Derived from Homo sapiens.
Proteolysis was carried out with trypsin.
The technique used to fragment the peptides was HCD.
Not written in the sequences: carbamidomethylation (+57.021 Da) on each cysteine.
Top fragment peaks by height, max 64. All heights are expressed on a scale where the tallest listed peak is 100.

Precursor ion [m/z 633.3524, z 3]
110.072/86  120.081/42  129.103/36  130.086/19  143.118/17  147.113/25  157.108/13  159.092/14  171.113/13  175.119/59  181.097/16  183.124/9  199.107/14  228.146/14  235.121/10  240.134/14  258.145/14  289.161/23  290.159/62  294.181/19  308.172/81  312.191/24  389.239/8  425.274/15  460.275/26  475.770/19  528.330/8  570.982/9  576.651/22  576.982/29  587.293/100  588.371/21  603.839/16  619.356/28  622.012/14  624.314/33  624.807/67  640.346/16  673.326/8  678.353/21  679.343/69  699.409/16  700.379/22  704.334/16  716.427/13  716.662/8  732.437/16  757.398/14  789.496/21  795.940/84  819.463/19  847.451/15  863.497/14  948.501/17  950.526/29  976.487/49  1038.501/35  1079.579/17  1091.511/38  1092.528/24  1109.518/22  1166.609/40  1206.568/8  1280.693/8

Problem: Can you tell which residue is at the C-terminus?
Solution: K, lysine.

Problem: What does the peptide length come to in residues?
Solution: 17 amino acid residues.

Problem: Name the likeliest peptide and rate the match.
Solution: GIHPTIISESFQKALEK (prob. 99%)

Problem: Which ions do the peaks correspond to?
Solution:
mz,ion
110.072,immonium H
120.081,immonium F
129.103,y1-H2O
130.086,y1-NH3
143.118,a2
147.113,y1
171.113,b2
181.097,int. PT-H2O
199.107,int. PT
235.121,int. HP
258.145,y2-H2O
290.159,b3-H2O
294.181,int. PTI-H2O
308.172,b3
312.191,int. PTI
389.239,y3
425.274,int. PTII
460.275,y4
475.770,y8++
576.651,y15+++
576.982,y15+++ isotope
588.371,y5
619.356,b6
640.346,y11++
699.409,y6-NH3
716.427,y6
732.437,b7
795.940,y14++
819.463,b8
863.497,y7
948.501,b9
950.526,y8
1079.579,y9
1166.609,y10